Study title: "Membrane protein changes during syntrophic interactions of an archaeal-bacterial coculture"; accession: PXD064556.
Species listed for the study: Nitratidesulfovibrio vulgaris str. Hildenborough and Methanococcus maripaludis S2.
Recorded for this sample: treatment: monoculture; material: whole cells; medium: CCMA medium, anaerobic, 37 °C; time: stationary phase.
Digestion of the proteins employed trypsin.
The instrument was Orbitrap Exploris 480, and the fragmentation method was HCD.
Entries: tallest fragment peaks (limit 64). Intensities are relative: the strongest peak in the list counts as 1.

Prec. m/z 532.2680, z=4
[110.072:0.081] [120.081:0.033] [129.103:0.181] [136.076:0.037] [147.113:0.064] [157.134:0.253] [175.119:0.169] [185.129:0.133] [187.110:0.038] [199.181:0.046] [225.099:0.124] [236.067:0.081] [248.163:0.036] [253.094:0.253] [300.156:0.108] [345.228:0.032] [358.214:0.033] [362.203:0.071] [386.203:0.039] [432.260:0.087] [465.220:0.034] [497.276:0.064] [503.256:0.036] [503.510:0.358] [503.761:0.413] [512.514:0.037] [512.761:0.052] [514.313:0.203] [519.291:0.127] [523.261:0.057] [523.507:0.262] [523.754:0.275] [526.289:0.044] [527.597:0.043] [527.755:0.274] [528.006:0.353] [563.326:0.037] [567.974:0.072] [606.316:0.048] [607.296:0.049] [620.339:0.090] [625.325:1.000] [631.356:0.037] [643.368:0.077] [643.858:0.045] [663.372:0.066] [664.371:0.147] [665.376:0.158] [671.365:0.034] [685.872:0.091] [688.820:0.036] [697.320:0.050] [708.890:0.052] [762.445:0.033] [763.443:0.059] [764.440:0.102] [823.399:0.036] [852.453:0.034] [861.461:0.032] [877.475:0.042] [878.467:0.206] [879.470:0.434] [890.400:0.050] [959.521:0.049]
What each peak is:
110.072,imm. H
175.119,y1
225.099,a2
253.094,b2
345.228,y3
358.214,y7-18^2
432.260,y4
465.220,b12^3
503.510,y18^4
503.761,y18^4+i
519.291,y5
528.006,precursor-17^4
567.974,y15^3
606.316,y16^3
620.339,y6
625.325,y17^3
643.368,y12^2
697.320,b12^2
708.890,y13^2
959.521,y9
Suggested sequence: DHGDREMGLRPELTSSVAR (very high)
Mods: none; Molecular formula: C86H144N30O31S; Monoisotopic mass: 2125.0334 Da; Precursor mass error: +4.4 ppm; Backbone bonds with an ion: 13 of 18